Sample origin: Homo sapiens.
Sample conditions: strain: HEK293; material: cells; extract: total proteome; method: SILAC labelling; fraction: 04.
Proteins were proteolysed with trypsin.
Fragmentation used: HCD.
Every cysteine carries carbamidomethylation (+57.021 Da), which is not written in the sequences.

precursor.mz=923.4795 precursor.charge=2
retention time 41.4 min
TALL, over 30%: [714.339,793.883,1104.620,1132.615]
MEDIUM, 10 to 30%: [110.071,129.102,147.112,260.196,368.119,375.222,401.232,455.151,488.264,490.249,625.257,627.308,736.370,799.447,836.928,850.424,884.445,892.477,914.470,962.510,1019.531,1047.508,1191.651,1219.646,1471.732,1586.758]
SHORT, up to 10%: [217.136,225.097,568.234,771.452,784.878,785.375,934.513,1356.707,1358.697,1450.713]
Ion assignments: 147.112 (y(1) +K), 260.196 (y(2) +L), 375.222 (y(3) +D), 490.249 (y(4) +D), 627.308 (y(5) +H), 714.339 (y(6) +S), 884.445 (y(8) +GI), 1047.508 (y(9) +Y), 1358.697 (y(12) +PTL), 401.232 (b(3) +MLR), 488.264 (b(4) +S), 799.447 (b(7) +PTL), 962.510 (b(8) +Y), 1019.531 (b(9) +G), 1132.615 (b(10) +I), 1219.646 (b(11) +S), 1356.707 (b(12) +H), 1471.732 (b(13) +D), 736.370 (b(13) 2+), 1586.758 (b(14) +D), 793.883 (b(14) 2+), 850.424 (b(15) 2+ +L), 129.102 (y(1)-H2O), 784.878 (b(14)-H2O 2+), 785.375 (b(14)-NH3 2+), 217.136 (a(2)), 771.452 (a(7)), 934.513 (a(8)), 1104.620 (a(10)), 1191.651 (a(11)), 914.470 (parent-H2O 2+), 225.097 (internal SH), 368.119 (internal HDD), 455.151 (internal SHDD), 110.071 (imm. H)
Ranking:
1. MLRSPTLYGISHDDLK, probability 0.99
Calculated mass: 1844.9455 Da
Error: -0.6 ppm
Explained intensity: 92%
Observed mass: 1844.944 Da